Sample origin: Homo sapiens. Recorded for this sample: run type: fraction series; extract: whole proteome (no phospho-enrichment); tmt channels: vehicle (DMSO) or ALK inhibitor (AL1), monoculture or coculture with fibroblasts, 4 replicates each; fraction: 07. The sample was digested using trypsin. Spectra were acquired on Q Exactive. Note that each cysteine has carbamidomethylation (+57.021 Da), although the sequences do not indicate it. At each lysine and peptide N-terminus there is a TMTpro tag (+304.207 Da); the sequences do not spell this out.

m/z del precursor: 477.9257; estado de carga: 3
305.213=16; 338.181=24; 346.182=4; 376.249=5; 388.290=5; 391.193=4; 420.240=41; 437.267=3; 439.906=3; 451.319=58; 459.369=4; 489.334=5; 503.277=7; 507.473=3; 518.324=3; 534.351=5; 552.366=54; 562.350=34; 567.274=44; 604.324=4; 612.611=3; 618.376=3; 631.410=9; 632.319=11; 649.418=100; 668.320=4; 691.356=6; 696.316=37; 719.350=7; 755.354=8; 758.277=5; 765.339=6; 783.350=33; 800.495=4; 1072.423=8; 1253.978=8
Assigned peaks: 451.32 [y1+ +K] | 552.37 [y2+ +T] | 649.42 [y3+ +P] | 338.18 [y6+++ +M(+15.99)ES] | 420.24 [b1+ +D] | 567.27 [b2+ +M(+15.99)] | 696.32 [b3+ +E] | 783.35 [b4+ +S] | 534.35 [y2-H2O+] | 631.41 [y3-H2O+] | 503.28 [b2-CH4SO+] | 632.32 [b3-CH4SO+] | 719.35 [b4-CH4SO+] | 765.34 [b4-H2O+] | 668.32 [a3+] | 755.35 [a4+] | 305.21 [tag ion]
Best match: DM(+15.99)ESPTK, probability 0.99
Modified residues: oxidation on M2; Formula: C48[13C]14H104N10[15N]4O21S; Calculated mass: 1430.7572 Da; Mass error: -1.4 ppm; Intensity explained: 80%; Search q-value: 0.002; Neutral mass: 1430.755 Da